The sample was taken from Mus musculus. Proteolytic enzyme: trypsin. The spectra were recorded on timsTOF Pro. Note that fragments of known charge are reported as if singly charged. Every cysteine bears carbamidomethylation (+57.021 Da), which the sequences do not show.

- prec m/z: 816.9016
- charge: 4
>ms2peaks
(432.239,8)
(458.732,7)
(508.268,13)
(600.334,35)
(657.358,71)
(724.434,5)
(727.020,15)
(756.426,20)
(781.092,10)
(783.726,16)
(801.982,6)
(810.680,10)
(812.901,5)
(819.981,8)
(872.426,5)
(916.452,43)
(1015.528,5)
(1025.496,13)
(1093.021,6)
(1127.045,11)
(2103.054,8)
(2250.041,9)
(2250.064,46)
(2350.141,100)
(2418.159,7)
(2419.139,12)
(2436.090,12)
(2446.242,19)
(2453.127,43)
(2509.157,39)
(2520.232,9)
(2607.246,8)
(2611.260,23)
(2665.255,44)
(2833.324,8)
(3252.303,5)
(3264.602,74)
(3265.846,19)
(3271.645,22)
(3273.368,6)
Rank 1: no reliable match